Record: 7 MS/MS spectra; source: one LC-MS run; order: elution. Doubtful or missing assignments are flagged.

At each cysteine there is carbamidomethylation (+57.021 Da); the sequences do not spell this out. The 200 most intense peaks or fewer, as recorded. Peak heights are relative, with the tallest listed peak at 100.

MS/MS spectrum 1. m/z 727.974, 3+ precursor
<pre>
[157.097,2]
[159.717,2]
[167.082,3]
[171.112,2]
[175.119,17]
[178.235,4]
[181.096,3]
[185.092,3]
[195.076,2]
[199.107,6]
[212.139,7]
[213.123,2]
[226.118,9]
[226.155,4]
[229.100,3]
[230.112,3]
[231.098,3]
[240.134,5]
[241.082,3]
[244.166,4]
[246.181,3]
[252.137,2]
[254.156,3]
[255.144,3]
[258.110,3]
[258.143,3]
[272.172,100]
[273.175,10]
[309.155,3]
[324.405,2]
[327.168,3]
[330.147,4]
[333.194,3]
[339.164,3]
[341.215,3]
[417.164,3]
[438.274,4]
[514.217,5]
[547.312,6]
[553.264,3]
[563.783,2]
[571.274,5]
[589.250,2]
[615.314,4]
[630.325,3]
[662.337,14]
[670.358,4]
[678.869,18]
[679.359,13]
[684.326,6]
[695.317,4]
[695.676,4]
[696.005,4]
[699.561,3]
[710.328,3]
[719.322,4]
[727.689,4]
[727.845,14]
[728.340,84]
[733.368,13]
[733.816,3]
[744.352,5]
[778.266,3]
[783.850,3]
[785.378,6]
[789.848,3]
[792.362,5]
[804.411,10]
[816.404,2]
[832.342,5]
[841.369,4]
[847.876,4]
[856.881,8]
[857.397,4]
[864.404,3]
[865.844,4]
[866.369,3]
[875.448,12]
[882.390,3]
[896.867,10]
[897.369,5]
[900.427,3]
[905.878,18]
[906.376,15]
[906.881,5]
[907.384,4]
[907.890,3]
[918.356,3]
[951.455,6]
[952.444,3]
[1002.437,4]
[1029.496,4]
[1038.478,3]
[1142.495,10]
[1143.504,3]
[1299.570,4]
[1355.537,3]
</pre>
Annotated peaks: 175.119 y1, 229.100 b2, 255.144 y2-NH3, 272.172 y2, 273.175 y2 iso1, 309.155 int(PTQ-H2O), 327.168 int(PTQ), 330.147 b3, 417.164 int(TAED), 514.217 int(PTAED), 695.317 precursor-H3PO4³⁺, 785.378 y7, 918.356 b8, 951.455 y9-H3PO4, 1038.478 y10-H3PO4
Best match: MPTQSDEEKSPS[Phospho]PTAEDPR [60%]; alternatively MPTQSDEEKS[Phospho]PSPTAEDPR [30%]
The site of the modification is ambiguous.

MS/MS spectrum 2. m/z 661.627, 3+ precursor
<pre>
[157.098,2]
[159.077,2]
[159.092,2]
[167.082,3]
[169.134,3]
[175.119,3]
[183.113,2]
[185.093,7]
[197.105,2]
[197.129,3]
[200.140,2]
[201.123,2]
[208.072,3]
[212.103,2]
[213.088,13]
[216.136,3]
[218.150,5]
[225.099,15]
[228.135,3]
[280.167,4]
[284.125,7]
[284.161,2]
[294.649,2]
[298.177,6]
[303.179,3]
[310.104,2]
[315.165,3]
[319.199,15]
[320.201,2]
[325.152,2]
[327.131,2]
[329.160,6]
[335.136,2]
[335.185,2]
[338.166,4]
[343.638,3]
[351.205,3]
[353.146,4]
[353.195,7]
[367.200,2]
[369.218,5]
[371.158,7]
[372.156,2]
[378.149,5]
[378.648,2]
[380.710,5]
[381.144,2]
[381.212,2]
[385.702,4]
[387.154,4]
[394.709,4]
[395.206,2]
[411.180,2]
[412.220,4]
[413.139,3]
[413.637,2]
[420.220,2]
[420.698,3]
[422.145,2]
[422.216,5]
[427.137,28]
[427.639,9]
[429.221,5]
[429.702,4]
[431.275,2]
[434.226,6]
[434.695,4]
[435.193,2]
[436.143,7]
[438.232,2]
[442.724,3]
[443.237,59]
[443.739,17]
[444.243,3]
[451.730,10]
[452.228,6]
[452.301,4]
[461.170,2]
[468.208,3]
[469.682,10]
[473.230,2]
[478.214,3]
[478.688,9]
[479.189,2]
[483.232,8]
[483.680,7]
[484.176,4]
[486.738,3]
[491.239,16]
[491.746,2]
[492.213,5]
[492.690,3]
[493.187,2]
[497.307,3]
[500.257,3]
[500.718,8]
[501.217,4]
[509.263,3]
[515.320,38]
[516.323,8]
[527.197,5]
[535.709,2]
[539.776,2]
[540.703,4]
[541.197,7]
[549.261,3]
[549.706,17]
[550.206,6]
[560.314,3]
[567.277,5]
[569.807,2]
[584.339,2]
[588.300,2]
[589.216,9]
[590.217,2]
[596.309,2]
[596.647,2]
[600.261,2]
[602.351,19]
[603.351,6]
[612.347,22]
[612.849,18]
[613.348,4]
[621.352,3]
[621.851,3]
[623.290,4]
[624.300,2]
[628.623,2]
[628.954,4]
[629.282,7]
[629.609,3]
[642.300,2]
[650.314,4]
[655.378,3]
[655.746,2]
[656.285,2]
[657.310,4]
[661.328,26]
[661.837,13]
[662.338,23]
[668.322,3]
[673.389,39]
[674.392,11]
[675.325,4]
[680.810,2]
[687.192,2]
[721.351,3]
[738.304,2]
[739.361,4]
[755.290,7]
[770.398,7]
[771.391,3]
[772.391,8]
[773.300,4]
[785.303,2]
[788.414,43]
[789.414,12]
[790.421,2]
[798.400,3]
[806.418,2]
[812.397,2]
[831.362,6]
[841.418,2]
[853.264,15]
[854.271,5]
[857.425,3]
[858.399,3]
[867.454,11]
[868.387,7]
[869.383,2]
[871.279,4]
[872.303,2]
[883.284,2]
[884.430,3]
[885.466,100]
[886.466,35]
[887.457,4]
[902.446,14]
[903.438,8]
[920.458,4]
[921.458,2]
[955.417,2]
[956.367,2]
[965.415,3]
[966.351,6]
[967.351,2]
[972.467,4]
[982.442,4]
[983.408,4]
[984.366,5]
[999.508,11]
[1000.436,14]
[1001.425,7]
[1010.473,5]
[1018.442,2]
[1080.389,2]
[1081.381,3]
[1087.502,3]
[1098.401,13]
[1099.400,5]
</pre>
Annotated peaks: 157.098 int(PS-CO), 159.077 int(AS), 167.082 int(PS-H2O), 169.134 int(PV-CO), 185.093 int(PS), 197.105 int(SH-CO), 197.129 int(PV), 200.140 y2-H2O, 201.123 y2-NH3, 212.103 int(NP), 213.088 int(PD), 216.136 b2, 218.150 y2, 225.099 int(SH), 228.135 int(LN), 280.167 int(PSL-H2O), 284.125 int(PDA), 284.161 int(SPV), 298.177 int(PSL), 315.165 int(SLN), 319.199 y3, 320.201 y3 iso1, 327.131 int(NPD), 335.185 b3-H2O, 343.638 b6-H3PO4²⁺, 353.195 b3, 371.158 int(PDAS), 385.702 y8-H2O²⁺, 387.154 b7-H3PO4²⁺, 394.709 y8²⁺, 395.206 y8²⁺ iso1, 412.220 int(PSLN), 422.216 b4-H3PO4, 427.137 b7-H2O²⁺, 427.639 b7-H2O²⁺ iso1, 434.226 y9-H2O²⁺, 436.143 b7²⁺, 443.237 y9²⁺, 443.739 y9²⁺ iso1, 444.243 y9²⁺ iso2, 468.208 int(PDASP), 483.680 b8-H2O²⁺, 492.690 b8²⁺, 497.307 y5-H2O, 500.257 y10²⁺, 500.718 b9-H3PO4²⁺, 501.217 b9-H3PO4²⁺ iso1, 515.320 y5, 516.323 y5 iso1, 540.703 b9-H2O²⁺, 541.197 b9-NH3²⁺, 549.706 b9²⁺, 550.206 b9²⁺ iso1, 567.277 int(PDASPV), 584.339 y6-H2O, 589.216 b5-H3PO4, 590.217 b5-H3PO4 iso1, 602.351 y6, 603.351 y6 iso1, 624.300 int(PSLNPD), 655.378 y7-H2O, 655.746 b11²⁺, 673.389 y7, 674.392 y7 iso1, 687.192 b5, 770.398 y8-H2O, 771.391 y8-NH3, 773.300 b7-H3PO4, 788.414 y8, 789.414 y8 iso1, 790.421 y8 iso2, 853.264 b7-H2O, 854.271 b7-H2O iso1, 867.454 y9-H2O, 871.279 b7, 885.466 y9, 886.466 y9 iso1, 956.367 a8, 966.351 b8-H2O, 967.351 b8-H2O iso1, 984.366 b8, 999.508 y10, 1000.436 b9-H3PO4, 1080.389 b9-H2O, 1081.381 b9-NH3, 1098.401 b9, 1099.400 b9 iso1
Best match: KSHS[Phospho]S[Phospho]PSLNPDASPVTAK [90%]; alternatively KS[Phospho]HSS[Phospho]PSLNPDASPVTAK [10%]
The site of the modification is ambiguous.

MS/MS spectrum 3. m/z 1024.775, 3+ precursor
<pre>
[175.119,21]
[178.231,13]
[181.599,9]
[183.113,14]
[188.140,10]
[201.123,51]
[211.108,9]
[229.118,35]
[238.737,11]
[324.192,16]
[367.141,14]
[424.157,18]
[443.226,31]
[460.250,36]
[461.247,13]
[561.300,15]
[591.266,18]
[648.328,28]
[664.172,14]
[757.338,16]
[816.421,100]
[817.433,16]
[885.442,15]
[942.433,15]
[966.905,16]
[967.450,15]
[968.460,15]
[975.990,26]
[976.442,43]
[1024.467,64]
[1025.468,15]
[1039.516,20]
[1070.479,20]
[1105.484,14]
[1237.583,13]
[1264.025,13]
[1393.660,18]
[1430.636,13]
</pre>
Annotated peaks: 175.119 y1, 201.123 a2, 211.108 b2-H2O, 229.118 b2, 324.192 b3-H2O, 443.226 y4-NH3, 460.250 y4, 561.300 y5, 591.266 y11²⁺, 648.328 y6, 816.421 y8, 885.442 y9-H3PO4, 1393.660 b14-H2O
Best match: EVLGQQGYIGHGGDPSS[Phospho]EPTS[Phospho]PASTPSTR [55%]; alternatively EVLGQQGYIGHGGDPS[Phospho]SEPTS[Phospho]PASTPSTR [20%]; alternatively EVLGQQGY[Phospho]IGHGGDPSSEPTS[Phospho]PASTPSTR [5%]
The site of the modification is ambiguous.

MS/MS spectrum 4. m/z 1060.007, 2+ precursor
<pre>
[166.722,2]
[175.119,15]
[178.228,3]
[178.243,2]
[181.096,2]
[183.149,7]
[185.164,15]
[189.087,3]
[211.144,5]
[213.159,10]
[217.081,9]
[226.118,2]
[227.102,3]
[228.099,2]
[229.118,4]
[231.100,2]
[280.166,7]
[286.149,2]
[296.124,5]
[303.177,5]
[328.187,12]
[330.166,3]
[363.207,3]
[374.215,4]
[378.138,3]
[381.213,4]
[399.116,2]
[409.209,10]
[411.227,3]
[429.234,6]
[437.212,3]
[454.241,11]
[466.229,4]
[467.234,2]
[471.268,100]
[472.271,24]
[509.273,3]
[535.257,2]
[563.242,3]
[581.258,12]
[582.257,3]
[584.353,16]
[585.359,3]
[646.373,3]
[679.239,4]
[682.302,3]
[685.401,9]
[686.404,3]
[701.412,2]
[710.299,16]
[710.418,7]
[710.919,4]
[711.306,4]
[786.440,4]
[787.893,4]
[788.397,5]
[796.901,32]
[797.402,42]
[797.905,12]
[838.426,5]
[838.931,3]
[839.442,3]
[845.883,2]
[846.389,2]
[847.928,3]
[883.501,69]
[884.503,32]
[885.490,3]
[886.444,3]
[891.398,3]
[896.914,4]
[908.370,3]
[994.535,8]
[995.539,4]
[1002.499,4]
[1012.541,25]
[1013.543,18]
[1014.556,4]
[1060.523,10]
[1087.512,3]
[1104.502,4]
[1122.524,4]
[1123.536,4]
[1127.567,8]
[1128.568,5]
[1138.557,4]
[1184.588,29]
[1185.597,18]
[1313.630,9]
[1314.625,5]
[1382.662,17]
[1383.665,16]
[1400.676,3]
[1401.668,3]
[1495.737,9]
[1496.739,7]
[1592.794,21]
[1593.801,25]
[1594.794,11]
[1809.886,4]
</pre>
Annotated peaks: 175.119 y1, 183.149 int(PL-CO), 185.164 a2, 189.087 int(DT-CO), 211.144 int(PL), 213.159 b2, 217.081 int(DT), 227.102 int(EP), 229.118 int(LD), 286.149 y2-NH3, 303.177 y2, 328.187 b3, 330.166 int(LDT), 374.215 y3, 411.227 b4-H2O, 429.234 b4, 454.241 y4-NH3, 471.268 y4, 472.271 y4 iso1, 584.353 y5, 585.359 y5 iso1, 685.401 y6, 686.404 y6 iso1, 786.440 y7, 796.901 y15-H3PO4²⁺, 797.402 y15-H3PO4²⁺ iso1, 797.905 y15-H3PO4²⁺ iso2, 845.883 y15²⁺, 846.389 y15²⁺ iso1, 883.501 y8, 884.503 y8 iso1, 994.535 y9-H2O, 995.539 y9-H2O iso1, 1012.541 y9, 1013.543 y9 iso1, 1014.556 y9 iso2, 1127.567 y10, 1128.568 y10 iso1, 1184.588 y11, 1185.597 y11 iso1, 1313.630 y12, 1314.625 y12 iso1, 1382.662 y13-H3PO4, 1383.665 y13-H3PO4 iso1, 1495.737 y14-H3PO4, 1496.739 y14-H3PO4 iso1, 1592.794 y15-H3PO4, 1593.801 y15-H3PO4 iso1, 1594.794 y15-H3PO4 iso2
Best match: VLDTPLS[Phospho]EGDEPTTLPAQR [99%]

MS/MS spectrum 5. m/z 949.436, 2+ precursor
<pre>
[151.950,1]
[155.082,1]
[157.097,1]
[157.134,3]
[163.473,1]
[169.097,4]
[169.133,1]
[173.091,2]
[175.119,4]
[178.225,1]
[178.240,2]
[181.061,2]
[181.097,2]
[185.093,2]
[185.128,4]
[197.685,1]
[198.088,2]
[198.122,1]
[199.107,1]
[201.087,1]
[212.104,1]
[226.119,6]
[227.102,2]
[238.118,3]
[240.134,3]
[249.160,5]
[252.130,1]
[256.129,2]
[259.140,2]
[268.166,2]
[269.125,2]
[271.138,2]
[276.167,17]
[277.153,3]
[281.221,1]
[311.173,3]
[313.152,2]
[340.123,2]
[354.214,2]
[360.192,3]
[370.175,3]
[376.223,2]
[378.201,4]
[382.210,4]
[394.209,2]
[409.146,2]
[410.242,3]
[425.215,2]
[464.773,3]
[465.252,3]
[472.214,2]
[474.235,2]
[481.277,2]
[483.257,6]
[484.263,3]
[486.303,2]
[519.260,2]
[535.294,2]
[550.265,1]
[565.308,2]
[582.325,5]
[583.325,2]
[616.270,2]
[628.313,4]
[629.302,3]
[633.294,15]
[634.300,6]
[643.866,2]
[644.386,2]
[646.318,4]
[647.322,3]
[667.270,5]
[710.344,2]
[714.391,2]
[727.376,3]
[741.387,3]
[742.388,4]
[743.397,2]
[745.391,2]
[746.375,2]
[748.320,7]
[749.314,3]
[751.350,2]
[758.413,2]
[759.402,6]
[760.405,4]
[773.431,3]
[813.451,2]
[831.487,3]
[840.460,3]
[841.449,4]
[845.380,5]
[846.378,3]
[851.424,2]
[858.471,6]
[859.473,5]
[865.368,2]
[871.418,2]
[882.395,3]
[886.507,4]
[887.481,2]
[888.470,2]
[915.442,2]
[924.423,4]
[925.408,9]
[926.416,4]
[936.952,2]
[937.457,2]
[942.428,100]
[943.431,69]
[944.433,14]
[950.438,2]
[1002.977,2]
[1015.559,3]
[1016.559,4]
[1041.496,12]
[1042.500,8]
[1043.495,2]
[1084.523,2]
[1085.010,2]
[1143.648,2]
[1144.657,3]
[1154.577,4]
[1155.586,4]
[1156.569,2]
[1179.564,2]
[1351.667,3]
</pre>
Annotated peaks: 155.082 int(TA-H2O), 173.091 int(TA), 175.119 y1, 249.160 a2, 276.167 y2, 277.153 b2, 360.192 b3-H2O, 378.201 b3, 409.146 int(S[Phospho]QL), 616.270 y5-NH3, 633.294 y5, 634.300 y5 iso1, 646.318 b6-H3PO4, 647.322 b6-H3PO4 iso1, 667.270 int(PPDNQD), 748.320 y6, 759.402 b7-H3PO4, 760.405 b7-H3PO4 iso1, 845.380 y7, 846.378 y7 iso1, 858.471 b8-H3PO4, 859.473 b8-H3PO4 iso1, 924.423 y8-H2O, 925.408 y8-NH3, 926.416 y8-NH3 iso1, 942.428 y8, 943.431 y8 iso1, 944.433 y8 iso2, 1041.496 y9, 1042.500 y9 iso1, 1043.495 y9 iso2, 1154.577 y10, 1155.586 y10 iso1, 1351.667 y12-H3PO4
Best match: YLTAS[Phospho]QLVPPDNQDTR [98%]

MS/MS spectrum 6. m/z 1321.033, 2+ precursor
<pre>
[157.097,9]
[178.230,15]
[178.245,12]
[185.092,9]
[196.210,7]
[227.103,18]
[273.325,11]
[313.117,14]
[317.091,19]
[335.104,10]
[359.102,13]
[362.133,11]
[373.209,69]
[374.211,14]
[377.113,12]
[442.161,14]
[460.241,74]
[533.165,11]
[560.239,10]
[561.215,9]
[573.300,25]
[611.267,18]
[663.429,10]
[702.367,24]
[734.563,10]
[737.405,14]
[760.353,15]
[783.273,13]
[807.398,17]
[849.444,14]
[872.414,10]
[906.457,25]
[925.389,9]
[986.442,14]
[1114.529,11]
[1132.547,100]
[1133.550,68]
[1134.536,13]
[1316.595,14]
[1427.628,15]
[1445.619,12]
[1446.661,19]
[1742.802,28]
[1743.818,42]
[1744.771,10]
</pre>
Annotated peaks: 157.097 int(SP-CO), 185.092 int(SP), 227.103 int(PE), 317.091 b3-H2O, 335.104 b3, 359.102 int(CSE-H2O), 373.209 y3, 374.211 y3 iso1, 377.113 int(CSE), 460.241 y4, 533.165 b5-H2O, 560.239 int(PEGFE), 702.367 y6, 849.444 y7, 906.457 y8, 1132.547 y10, 1133.550 y10 iso1, 1316.595 y12-H3PO4, 1742.802 y16-H3PO4, 1743.818 y16-H3PO4 iso1
Best match: SSCSEYSPSIES[Phospho]DPEGFEISPEK [90%]

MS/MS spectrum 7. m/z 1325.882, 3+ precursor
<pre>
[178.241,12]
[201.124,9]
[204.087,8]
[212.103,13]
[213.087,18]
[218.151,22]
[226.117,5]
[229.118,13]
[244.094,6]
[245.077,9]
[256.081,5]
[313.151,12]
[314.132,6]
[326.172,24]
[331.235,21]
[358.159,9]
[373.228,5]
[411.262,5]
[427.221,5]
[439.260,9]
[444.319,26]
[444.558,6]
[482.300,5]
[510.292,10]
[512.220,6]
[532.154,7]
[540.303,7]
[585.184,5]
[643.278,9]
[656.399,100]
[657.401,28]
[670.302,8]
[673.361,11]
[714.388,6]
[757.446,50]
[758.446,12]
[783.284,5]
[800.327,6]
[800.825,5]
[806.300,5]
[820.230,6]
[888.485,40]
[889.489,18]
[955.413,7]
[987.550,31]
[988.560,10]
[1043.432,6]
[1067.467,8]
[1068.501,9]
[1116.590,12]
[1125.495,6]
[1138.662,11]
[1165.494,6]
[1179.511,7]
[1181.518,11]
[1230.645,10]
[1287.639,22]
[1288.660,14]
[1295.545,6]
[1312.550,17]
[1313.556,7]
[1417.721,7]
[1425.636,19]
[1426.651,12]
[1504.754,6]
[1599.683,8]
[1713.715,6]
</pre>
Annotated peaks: 201.124 a2, 212.103 int(PN), 213.087 int(PD), 218.151 y2, 229.118 b2, 244.094 int(NE), 245.077 int(DE), 313.151 int(PNT), 314.132 int(TPD), 326.172 int(PDI), 331.235 y3, 358.159 b3, 427.221 int(TPDI), 444.319 y4, 510.292 int(PDILA), 656.399 y6, 657.401 y6 iso1, 670.302 b6, 757.446 y7, 758.446 y7 iso1, 888.485 y8, 889.489 y8 iso1, 987.550 y9, 988.560 y9 iso1, 1067.467 b9, 1116.590 y10, 1181.518 b10, 1230.645 y11, 1287.639 y12, 1295.545 b11-NH3, 1312.550 b11, 1313.556 b11 iso1, 1425.636 b12, 1426.651 b12 iso1
Best match: IDEPNTPYHNMIGDDEDAYS[Phospho]DSEGNEVMTPDILAK [50%]; alternatively IDEPNTPYHNMIGDDEDAYSDS[Phospho]EGNEVMTPDILAK [35%]; alternatively IDEPNTPYHNMIGDDEDAY[Phospho]SDSEGNEVMTPDILAK [5%]
The site of the modification is ambiguous.

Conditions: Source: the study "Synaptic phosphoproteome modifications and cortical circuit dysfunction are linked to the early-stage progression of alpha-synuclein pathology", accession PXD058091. The sample material stems from Mus musculus. Mice were injected in the cortex or striatum with mouse alpha-synuclein preformed fibrils (PFFs) or monomeric alpha-synuclein as control to model early synucleinopathy. Phosphoproteomics of sensorimotor cortex homogenates 3 months post-injection compares PFF- versus monomer-injected animals for each injection site. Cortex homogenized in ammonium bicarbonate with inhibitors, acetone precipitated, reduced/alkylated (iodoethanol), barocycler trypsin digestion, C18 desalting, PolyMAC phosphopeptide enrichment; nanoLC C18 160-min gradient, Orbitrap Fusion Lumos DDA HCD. Sample conditions: strain: C57; material: sensorimotor cortex homogenate; treatment: monomeric alpha-synuclein (control); time: 3 months post-injection; extract: phosphopeptide enrichment (PolyMAC). Protease: trypsin. The mass spectrometer used was Orbitrap Fusion Lumos, with HCD as the fragmentation method.